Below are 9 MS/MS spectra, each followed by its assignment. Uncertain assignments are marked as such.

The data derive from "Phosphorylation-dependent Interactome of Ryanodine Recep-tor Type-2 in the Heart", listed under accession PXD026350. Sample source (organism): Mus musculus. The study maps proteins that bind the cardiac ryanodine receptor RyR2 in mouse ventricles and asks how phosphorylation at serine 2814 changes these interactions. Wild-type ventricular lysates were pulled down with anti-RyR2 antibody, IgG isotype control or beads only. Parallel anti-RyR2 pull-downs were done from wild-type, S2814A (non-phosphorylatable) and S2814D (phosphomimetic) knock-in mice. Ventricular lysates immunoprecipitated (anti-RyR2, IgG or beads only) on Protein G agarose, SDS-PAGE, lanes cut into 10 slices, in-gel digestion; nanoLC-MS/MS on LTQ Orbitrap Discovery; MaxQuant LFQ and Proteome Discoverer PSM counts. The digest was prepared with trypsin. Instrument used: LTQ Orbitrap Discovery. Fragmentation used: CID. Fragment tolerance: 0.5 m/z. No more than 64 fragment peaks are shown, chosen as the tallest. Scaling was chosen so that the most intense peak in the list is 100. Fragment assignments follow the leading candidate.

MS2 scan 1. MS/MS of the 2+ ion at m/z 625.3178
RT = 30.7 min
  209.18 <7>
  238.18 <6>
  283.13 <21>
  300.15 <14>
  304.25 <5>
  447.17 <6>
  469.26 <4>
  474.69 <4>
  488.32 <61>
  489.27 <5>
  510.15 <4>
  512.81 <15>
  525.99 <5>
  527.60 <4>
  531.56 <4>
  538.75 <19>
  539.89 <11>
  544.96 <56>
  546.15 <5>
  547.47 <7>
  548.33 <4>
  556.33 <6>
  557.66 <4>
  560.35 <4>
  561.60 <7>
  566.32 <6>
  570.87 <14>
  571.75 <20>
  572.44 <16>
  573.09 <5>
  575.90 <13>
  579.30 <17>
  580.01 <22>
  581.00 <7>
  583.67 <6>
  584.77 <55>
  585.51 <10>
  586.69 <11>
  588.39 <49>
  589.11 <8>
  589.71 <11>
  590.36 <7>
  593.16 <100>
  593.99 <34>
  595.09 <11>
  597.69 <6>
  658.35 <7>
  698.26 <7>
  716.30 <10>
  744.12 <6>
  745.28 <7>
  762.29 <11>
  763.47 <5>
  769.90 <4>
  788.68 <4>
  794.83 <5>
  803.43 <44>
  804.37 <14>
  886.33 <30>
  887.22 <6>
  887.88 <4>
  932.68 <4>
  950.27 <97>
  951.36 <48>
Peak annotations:
304.25: y2+
488.32: y4+
716.30: y6+
803.43: y7+
950.27: y8+
300.15: b2+
447.17: b3+
762.29: b6+
283.13: b2-NH3+
745.28: b6-NH3+
489.27: y4+ 13C
763.47: b6+ 13C
804.37: y7+ 13C
951.36: y8+ 13C
Interpretation: (cam)-NKM(ox)SLDAIER (moderate, 80%); none of these (very weak, 20%)

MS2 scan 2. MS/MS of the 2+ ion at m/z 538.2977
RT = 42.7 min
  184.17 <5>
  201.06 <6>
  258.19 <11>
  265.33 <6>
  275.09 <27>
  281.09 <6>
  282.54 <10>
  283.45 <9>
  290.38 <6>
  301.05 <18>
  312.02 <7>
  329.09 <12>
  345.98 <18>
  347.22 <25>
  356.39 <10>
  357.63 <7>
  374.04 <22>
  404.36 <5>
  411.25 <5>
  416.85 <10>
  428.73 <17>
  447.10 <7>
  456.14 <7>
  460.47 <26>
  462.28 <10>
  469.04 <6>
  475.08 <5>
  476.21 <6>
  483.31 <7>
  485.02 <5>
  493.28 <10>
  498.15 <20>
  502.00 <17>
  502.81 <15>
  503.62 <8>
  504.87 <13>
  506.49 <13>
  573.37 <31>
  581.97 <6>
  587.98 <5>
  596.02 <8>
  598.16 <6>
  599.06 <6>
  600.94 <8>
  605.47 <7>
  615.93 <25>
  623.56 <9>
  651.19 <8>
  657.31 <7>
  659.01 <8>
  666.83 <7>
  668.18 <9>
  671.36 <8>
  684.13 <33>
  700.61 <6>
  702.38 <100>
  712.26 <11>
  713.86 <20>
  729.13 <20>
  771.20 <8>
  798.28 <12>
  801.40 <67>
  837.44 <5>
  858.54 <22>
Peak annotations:
347.22: y3+
460.47: y4+
573.37: y5+
702.38: y6+
801.40: y7+
858.54: y8+
275.09: b2+
374.04: b3+
729.13: b6+
329.09: y3-H2O+
485.02: b4-H2O+
598.16: b5-H2O+
798.28: b7-H2O+
345.98: a3+
Interpretation: (cam)-C(cam)GVEIISLK (strong, 90%)

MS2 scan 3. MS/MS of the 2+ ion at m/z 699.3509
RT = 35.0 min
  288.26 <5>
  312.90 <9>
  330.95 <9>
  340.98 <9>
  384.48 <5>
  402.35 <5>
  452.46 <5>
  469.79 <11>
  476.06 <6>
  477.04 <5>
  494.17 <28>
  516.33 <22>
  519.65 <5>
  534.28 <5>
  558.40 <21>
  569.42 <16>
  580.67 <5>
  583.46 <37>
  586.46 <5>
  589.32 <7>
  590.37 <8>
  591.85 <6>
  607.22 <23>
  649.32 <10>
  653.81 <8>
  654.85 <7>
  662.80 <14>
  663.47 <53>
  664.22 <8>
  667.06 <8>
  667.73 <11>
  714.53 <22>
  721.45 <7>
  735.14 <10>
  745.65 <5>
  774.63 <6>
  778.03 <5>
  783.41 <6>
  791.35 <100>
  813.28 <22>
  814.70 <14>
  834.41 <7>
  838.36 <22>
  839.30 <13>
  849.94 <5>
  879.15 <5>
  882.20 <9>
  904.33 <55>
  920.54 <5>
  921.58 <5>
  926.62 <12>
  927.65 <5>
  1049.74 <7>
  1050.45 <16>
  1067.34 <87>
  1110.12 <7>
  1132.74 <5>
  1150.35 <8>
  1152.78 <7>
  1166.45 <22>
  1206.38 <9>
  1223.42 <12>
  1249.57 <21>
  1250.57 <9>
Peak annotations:
288.26: y2+
402.35: y3+
516.33: y4+
663.47: y5+
791.35: y6+
904.33: y7+
1067.34: y8+
534.28: y8++
1166.45: y9+
583.46: y9++
330.95: b3+
494.17: b4+
607.22: b5+
735.14: b6+
882.20: b7+
1223.42: b10+
1050.45: y8-NH3+
312.90: b3-H2O+
476.06: b4-H2O+
589.32: b5-H2O+
1206.38: b10-NH3+
Interpretation: (cam)-SSVYLQM(ox)NNLR (weak, 60%); none of these (weak, 40%)

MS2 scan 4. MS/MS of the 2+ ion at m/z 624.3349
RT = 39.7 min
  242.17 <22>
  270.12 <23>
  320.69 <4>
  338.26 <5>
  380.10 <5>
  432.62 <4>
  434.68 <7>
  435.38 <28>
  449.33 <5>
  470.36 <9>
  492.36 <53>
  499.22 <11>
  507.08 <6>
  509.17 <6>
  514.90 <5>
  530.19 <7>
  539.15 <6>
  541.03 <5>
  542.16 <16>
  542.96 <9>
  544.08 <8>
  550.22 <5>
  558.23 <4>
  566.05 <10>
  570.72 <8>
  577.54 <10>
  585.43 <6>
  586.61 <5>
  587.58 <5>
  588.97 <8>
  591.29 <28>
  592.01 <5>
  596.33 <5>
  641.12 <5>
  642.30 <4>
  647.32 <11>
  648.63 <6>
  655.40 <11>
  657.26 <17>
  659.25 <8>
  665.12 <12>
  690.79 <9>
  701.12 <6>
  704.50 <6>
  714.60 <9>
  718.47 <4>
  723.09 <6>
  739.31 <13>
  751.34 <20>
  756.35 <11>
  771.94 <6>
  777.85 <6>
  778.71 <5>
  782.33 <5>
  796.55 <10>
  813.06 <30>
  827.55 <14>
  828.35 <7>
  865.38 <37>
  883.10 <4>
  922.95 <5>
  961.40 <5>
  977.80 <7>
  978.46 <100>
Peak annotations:
338.26: y2+
435.38: y3+
492.36: y4+
591.29: y5+
751.34: y6+
865.38: y7+
978.46: y8+
270.12: b2+
657.26: b5+
756.35: b6+
961.40: y8-NH3+
739.31: b6-NH3+
242.17: a2+
Interpretation: (cam)-LVLNC(cam)VGPYR (strong, 85%); none of these (very weak, 15%)

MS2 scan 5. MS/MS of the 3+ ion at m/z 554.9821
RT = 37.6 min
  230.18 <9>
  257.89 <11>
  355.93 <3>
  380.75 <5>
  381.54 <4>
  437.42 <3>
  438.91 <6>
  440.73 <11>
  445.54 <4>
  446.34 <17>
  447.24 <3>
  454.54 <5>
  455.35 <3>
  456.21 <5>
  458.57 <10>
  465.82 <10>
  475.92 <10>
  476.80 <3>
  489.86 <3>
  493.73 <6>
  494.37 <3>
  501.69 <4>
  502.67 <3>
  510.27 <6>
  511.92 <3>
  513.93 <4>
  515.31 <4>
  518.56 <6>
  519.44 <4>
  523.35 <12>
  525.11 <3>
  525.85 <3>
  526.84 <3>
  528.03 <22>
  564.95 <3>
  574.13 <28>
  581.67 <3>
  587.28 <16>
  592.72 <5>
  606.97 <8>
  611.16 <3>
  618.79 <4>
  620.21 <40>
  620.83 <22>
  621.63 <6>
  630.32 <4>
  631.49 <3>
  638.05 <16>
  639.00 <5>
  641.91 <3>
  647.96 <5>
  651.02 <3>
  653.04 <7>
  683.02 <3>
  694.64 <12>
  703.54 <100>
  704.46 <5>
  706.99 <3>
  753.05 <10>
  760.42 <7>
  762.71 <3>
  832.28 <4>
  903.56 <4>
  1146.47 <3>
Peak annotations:
446.34: y4+
760.42: y7+
380.75: y7++
523.35: y10++
1146.47: y11+
638.05: y12++
703.54: y13++
753.05: y14++
257.89: b2+
230.18: a2+
574.13: y5+ or y11++
694.64: y13-H2O++ or y13-NH3++
447.24: y4+ 13C
Interpretation: (cam)-TVMKTGLDSVKSALR (moderate, 80%); none of these (very weak, 20%)

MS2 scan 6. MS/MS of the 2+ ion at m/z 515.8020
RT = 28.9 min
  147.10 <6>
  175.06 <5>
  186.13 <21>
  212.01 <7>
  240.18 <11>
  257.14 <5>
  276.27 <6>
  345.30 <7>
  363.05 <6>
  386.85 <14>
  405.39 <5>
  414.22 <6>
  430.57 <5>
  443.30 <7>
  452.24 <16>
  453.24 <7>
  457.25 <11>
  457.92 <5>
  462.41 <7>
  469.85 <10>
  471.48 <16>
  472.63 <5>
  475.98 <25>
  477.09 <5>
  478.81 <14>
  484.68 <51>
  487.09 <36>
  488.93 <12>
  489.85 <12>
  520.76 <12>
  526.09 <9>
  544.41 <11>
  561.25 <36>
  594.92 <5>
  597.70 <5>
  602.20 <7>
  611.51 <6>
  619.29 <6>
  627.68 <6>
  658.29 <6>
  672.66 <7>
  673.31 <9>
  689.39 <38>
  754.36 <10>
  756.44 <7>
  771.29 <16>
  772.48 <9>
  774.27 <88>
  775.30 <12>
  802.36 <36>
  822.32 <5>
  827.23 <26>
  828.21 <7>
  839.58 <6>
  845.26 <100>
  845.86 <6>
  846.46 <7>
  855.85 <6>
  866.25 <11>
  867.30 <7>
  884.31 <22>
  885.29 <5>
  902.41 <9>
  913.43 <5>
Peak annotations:
147.10: y1+
487.09: y4+
602.20: y5+
673.31: y6+
774.27: y7+
845.26: y8+
186.13: b1+
257.14: b2+
658.29: b6+
771.29: b7+
884.31: b8+
827.23: y8-H2O+
240.18: b2-NH3+
526.09: b5-H2O+
754.36: b7-NH3+
866.25: b8-H2O+
772.48: b7+ 13C
775.30: y7+ 13C
885.29: b8+ 13C
Interpretation: (cam)-KATADNLIK (weak, 60%); K(cam)ATADNLIK (very weak, 10%); none of these (very weak, 30%)
Positional isomers that this scan does not fully resolve.

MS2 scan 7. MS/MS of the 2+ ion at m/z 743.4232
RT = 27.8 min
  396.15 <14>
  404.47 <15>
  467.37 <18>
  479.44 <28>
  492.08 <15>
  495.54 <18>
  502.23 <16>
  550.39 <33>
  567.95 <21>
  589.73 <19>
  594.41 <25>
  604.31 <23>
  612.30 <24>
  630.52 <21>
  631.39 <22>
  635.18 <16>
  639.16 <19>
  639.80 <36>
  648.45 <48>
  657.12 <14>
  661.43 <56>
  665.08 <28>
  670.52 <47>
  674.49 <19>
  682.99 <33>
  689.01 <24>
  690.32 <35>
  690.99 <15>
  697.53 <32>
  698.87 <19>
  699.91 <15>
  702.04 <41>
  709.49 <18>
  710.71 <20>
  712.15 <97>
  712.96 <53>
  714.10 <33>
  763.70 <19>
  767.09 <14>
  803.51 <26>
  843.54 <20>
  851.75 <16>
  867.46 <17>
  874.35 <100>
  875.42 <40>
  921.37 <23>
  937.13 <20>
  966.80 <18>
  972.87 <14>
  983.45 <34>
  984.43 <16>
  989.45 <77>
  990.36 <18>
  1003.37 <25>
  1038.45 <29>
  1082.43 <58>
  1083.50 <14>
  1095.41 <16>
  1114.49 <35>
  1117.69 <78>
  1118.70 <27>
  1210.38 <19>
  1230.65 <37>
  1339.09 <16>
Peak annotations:
631.39: y6+
803.51: y8+
874.35: y9+
989.45: y10+
495.54: y10++
1117.69: y11+
1230.65: y12+
612.30: b5+
983.45: b10+
1082.43: b11+
670.52: b13++
594.41: b5-H2O+
875.42: y9+ 13C
984.43: b10+ 13C
990.36: y10+ 13C
1083.50: b11+ 13C
1118.70: y11+ 13C
Interpretation: (cam)-TPIKDAATGAVKEK (weak, 55%); none of these (weak, 45%)

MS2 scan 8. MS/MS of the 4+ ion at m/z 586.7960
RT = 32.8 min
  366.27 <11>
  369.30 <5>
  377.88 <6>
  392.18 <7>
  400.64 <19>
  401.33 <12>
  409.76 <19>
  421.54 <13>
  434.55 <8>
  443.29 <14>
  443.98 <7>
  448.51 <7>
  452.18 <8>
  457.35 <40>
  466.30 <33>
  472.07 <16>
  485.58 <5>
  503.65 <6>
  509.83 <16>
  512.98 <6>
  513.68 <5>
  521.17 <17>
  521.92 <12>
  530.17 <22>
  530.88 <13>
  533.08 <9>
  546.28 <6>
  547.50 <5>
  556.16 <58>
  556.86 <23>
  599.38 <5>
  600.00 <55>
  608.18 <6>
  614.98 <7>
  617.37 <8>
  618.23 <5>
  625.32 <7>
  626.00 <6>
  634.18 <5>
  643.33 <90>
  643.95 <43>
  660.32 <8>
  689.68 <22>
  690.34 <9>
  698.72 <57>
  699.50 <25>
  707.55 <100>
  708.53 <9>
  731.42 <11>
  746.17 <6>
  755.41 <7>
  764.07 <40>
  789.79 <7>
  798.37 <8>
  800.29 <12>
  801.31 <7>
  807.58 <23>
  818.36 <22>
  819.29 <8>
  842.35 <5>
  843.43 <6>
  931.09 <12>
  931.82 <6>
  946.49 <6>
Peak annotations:
600.00: y9++
643.33: y10++
707.55: y11++
472.07: y11+++
764.07: y12++
509.83: y12+++
807.58: y13++
660.32: b5+
731.42: b6+
366.27: b6++
818.36: b7+
409.76: b7++
466.30: b8++
530.17: b9++
617.37: b11++
800.29: b7-H2O+
819.29: b7+ 13C
Interpretation: IRENM(ox)ASLQSSPQH(cam)QELFR (weak, 60%); IRENM(ox)ASLQSSPQHQE(cam)LFR (very weak, 10%); none of these (very weak, 30%)
Positional isomers that this scan does not fully resolve.

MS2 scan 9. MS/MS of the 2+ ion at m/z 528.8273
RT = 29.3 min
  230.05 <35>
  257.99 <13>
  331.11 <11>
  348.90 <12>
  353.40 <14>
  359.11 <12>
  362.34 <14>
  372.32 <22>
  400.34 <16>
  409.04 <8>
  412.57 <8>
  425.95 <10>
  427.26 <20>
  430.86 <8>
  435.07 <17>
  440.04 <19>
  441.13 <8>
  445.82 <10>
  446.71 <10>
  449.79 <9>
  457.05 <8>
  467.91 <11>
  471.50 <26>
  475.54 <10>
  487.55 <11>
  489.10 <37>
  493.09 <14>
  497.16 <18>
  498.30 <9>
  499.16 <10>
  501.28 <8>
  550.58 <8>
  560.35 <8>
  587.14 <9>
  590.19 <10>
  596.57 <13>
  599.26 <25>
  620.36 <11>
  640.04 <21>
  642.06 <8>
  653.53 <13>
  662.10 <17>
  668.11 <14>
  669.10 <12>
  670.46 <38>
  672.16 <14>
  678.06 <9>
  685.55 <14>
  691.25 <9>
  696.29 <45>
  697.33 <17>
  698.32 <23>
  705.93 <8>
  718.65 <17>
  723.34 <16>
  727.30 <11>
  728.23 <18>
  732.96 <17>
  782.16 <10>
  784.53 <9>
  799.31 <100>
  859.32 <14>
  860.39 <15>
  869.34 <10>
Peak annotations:
372.32: y3+
599.26: y5+
698.32: y6+
799.31: y7+
257.99: b2+
359.11: b3+
685.55: b6+
230.05: a2+
331.11: a3+
Interpretation: (cam)-TVTVKVPQK (moderate, 65%); none of these (very weak, 35%)